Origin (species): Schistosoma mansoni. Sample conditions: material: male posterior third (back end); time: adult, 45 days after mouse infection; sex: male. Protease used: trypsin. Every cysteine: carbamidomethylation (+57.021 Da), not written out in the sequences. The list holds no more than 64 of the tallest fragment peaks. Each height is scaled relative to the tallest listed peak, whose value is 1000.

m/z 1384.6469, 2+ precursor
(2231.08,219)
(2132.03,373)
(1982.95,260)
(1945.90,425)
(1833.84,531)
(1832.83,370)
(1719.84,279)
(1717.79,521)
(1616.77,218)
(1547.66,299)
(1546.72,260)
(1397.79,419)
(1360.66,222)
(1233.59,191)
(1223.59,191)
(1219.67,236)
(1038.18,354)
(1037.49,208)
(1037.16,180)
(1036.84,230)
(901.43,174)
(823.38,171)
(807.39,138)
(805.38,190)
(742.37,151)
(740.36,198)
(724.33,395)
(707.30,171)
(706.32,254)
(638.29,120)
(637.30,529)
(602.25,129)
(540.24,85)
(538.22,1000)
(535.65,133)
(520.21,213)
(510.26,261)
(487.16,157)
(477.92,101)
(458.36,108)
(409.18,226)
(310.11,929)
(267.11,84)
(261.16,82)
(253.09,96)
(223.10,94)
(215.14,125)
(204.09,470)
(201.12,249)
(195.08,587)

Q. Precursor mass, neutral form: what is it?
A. 2767.279 Da; that is (m/z − 1.00728) times 2.

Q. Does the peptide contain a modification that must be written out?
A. No, none to report.

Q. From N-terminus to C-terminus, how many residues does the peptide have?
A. 26 residues in total.

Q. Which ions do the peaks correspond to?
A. {"y4": 510.26, "y6 +TE": 740.36, "y12": 1360.66, "y15 +AGQ": 1616.77, "y16 +T": 1717.79, "y17 +D": 1832.83, "y18 +L": 1945.90, "y20 +SV": 2132.03, "y21 +V": 2231.08, "b3 +GHD": 310.11, "b4 +V": 409.18, "b5 +E": 538.22, "b6 +V": 637.30, "b7 +S": 724.33, "b8 +V": 823.38, "b12": 1223.59, "b5-H2O": 520.21, "b7-H2O": 706.32, "b8-H2O": 805.38, "IT internal": 215.14, "HD internal": 253.09, "y17 13C": 1833.84}

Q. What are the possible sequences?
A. GHDVEVSVLDTAGQESYAGITETAYR 99%

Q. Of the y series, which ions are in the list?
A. y4, y6, y12, y15, y16, y17, y18, y20 and y21.

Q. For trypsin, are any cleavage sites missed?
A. No missed sites.

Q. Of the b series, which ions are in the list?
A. b3, b4, b5, b6, b7, b8 and b12.

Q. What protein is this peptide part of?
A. Uncharacterized protein (A0A5K4F3V1), residues 52 to 77; number of other genes with the same peptide: 1.